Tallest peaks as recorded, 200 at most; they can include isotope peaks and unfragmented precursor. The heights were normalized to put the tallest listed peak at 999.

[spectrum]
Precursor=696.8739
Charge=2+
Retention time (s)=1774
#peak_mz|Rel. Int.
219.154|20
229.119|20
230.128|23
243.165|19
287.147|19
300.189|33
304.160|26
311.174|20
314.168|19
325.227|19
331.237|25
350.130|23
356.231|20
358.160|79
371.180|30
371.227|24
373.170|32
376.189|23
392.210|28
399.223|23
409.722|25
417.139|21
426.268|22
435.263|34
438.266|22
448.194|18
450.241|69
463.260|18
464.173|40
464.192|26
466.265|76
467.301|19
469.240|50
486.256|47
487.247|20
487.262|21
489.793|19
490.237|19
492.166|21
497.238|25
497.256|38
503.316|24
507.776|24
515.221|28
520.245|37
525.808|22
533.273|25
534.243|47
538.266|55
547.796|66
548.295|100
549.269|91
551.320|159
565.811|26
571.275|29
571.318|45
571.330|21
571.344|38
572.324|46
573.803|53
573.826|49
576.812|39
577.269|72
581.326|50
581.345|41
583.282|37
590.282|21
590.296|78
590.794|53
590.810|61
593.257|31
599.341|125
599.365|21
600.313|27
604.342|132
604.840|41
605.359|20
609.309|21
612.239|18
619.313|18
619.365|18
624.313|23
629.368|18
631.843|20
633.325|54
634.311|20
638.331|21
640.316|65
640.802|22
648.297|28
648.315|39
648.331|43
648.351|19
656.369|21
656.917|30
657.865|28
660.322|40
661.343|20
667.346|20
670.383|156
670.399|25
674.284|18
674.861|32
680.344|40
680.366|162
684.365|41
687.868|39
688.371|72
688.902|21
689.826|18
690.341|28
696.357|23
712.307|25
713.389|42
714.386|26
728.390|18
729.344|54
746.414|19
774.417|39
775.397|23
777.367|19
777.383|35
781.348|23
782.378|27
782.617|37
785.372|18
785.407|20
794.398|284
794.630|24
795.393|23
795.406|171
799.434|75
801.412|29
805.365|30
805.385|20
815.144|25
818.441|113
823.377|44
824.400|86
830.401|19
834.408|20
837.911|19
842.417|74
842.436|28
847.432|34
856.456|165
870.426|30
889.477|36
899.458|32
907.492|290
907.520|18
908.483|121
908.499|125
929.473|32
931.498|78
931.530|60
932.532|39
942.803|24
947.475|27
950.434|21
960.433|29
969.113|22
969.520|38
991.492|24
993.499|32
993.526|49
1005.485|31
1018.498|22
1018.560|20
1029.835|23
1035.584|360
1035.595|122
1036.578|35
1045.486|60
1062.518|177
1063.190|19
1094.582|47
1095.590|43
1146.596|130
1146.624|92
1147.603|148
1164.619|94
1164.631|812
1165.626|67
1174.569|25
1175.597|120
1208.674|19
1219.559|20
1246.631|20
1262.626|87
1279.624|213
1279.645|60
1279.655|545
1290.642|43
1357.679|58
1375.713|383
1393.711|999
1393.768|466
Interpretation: IDEKLNEYGIAK [very strong, 99%]
Elemental formula: C62H101N15O21
Monoisotopic mass: 1391.7296 Da
Precursor mass error: +2.6 ppm
Precursor neutral mass: 1391.733 Da
Order not shown by the fragments: none
Assigned peaks:
m/z 229.12: b(2)
m/z 331.24: y(3)
m/z 356.23: KLN internal
m/z 358.16: b(3)
m/z 371.23: y(4)-NH3
m/z 373.17: DEK internal
m/z 486.26: b(4)
m/z 487.26: b(4)+i
m/z 520.25: LNEY internal
m/z 551.32: y(5)
m/z 571.34: a(5)
m/z 573.80: y(10)-H2O^2
m/z 581.33: b(5)-H2O
m/z 599.34: b(5)
m/z 680.37: y(6)
m/z 687.87: precursor-H2O^2
m/z 688.37: precursor-NH3^2
m/z 713.39: b(6)
m/z 714.39: b(6)+i
m/z 777.38: y(7)-NH3
m/z 794.40: y(7)
m/z 795.41: y(7)+i
m/z 824.40: b(7)-H2O
m/z 842.42: b(7)
m/z 889.48: y(8)-H2O
m/z 907.49: y(8)
m/z 908.50: y(8)+i
m/z 1005.49: b(8)
m/z 1018.56: y(9)-NH3
m/z 1035.58: y(9)
m/z 1036.58: y(9)+i
m/z 1045.49: b(9)-NH3
m/z 1062.52: b(9)
m/z 1146.62: y(10)-H2O
m/z 1147.60: y(10)-NH3
m/z 1164.63: y(10)
m/z 1165.63: y(10)+i
m/z 1175.60: b(10)
m/z 1246.63: b(11)
m/z 1262.63: y(11)-NH3
m/z 1279.66: y(11)

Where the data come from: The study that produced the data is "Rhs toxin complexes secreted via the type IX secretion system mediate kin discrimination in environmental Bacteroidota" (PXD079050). The sample was sourced from Chryseobacterium nematophagum. The proteins underwent trypsin digestion. The mass spectrometer was timsTOF HT.